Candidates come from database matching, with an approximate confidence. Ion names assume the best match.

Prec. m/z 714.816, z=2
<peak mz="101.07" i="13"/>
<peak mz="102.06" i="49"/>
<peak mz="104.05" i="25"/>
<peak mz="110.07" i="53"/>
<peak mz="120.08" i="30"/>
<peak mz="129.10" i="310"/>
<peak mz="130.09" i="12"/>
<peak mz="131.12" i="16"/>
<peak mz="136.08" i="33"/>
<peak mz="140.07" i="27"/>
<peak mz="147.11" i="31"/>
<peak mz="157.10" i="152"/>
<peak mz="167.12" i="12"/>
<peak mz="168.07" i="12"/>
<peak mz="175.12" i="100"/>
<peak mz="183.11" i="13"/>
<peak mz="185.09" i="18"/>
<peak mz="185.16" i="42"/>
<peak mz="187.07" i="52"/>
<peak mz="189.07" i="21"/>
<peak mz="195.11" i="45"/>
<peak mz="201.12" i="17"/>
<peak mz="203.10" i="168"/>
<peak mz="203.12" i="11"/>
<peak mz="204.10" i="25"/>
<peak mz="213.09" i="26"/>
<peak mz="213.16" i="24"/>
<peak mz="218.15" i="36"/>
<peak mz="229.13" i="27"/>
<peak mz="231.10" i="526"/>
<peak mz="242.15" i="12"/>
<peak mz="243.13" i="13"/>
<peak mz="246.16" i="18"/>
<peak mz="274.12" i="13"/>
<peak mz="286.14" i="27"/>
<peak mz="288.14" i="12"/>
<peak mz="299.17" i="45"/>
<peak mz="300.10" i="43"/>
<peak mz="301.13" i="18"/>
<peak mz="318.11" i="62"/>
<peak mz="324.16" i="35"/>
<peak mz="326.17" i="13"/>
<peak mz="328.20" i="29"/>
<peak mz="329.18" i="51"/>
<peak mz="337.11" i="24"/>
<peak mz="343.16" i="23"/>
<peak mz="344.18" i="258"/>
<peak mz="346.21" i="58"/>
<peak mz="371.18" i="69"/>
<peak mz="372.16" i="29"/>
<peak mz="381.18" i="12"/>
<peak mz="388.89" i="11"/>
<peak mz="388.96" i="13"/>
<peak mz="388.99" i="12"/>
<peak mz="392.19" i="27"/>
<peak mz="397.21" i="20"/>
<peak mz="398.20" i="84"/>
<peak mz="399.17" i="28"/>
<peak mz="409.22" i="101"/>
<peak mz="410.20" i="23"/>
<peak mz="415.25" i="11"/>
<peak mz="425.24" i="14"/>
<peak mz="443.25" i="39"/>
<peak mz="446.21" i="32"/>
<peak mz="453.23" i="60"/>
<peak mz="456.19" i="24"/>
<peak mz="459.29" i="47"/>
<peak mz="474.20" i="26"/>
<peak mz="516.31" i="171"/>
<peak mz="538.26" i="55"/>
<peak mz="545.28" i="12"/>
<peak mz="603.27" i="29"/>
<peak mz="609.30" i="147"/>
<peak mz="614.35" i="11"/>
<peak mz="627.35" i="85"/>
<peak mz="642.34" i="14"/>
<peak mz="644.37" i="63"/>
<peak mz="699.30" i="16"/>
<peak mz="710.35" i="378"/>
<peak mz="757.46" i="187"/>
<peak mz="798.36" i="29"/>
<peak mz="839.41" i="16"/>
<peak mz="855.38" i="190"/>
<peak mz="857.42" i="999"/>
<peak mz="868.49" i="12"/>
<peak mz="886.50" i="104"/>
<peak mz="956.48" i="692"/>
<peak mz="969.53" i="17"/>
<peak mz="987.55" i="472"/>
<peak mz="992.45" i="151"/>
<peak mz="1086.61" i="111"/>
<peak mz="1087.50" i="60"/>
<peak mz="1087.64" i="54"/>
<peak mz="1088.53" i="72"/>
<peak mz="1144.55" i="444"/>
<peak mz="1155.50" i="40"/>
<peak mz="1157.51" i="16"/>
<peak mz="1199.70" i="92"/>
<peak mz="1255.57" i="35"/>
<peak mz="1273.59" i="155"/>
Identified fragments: y1 175.12 | y3 453.23 | y5 699.30 | y6 798.36 | y7 855.38 | y8 992.45 | y9 1155.50 | b2 274.12 | imm. M 104.05 | imm. H 110.07 | imm. F 120.08 | imm. Y 136.08
Top candidate: IC(cam)YHGVMDMFR
Match confidence: very likely
Next best: n/a
Modified residues: carbamidomethylation on C2
Formula: C62H93N17O16S3
Monoisotopic mass: 1427.6148 Da
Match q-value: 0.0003
Residues whose order the peaks leave open: I1-C2, M7-D8, M9-F10
Probably mixed in: GVEGMVFTAEYAR [z=2] - b2 157.10 | y2 246.16 | b3 286.14 | b4 343.16 | y3 409.22 | b5 474.20 | y4 538.26 | y5 609.30 | y6 710.35 | y7 857.42 | y8 956.48 | y10 1144.55 | b12 1255.57 | y11 1273.59

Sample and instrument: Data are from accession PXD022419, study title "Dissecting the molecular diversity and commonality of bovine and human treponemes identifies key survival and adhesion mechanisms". Recorded for this sample: organism: Treponema phagedenis; material: cell pellet. Proteolysis: trypsin. Acquisition instrument: Q Exactive.